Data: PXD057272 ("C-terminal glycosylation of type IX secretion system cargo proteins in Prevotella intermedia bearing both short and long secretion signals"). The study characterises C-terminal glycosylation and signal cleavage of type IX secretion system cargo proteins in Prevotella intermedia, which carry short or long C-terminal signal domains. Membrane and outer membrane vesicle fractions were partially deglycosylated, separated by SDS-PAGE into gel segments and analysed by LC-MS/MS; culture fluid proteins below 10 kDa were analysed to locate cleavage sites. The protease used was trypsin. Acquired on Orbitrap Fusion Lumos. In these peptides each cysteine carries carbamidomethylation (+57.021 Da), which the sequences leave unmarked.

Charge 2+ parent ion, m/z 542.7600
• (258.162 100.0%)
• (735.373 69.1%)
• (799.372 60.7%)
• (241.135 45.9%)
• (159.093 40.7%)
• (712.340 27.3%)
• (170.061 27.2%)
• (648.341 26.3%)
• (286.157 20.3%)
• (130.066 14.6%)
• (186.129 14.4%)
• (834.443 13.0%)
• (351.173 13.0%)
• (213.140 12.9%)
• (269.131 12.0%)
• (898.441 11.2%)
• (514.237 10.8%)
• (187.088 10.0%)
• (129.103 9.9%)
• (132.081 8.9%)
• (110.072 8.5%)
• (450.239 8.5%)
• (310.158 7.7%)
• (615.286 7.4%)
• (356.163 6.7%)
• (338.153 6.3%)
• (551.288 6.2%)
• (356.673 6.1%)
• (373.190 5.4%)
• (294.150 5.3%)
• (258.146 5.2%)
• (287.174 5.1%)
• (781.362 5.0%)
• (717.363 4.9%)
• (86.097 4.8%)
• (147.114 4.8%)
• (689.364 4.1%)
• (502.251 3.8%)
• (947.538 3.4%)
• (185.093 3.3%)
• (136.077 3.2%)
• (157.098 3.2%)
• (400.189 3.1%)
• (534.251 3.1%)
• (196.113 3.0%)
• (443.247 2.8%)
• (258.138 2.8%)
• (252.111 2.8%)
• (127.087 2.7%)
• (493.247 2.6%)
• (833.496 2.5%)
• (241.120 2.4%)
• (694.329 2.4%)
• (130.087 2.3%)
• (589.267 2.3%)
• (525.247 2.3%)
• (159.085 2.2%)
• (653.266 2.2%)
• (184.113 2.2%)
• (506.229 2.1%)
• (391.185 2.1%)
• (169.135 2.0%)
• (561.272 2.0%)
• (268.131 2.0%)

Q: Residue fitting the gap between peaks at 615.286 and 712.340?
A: The separation is 97.054, consistent with proline (P) at residue mass 97.053.

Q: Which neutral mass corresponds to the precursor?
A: 1083.505 Da, the result of (m/z minus 1.00728) times 2.

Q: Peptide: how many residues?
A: 9 residues long.

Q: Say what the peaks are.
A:
147.11: y1 +K
294.15: y2 +M(+15.99)
351.17: y3 +G
514.24: y4 +Y
615.29: y5 +T
712.34: y6 +P
356.67: y6 2+
799.37: y7 +S
400.19: y7 2+
898.44: y8 +V
286.16: b2 +WV
373.19: b3 +S
129.10: y1-H2O
130.09: y1-NH3
287.17: y3-CH4SO
450.24: y4-CH4SO
551.29: y5-CH4SO
648.34: y6-CH4SO
694.33: y6-H2O
735.37: y7-CH4SO
781.36: y7-H2O
391.19: y7-H2O 2+
834.44: y8-CH4SO
258.16: a2
534.25: precursor-NH3 2+
157.10: internal-SP-CO
185.09: internal-SP
136.08: imm(Y)
159.09: imm(W)

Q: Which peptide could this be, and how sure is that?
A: WVSPTYGM(+15.99)K
Match confidence: 99%

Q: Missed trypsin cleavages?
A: There are none.

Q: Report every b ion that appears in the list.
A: b2 and b3.

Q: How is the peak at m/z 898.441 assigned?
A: The ion at m/z 898.441 is y8, corresponding to the last 8 residues (VSPTYGMK), charge 1+.

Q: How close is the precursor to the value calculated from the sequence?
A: Calc. m/z 542.7602, error -0.4 ppm.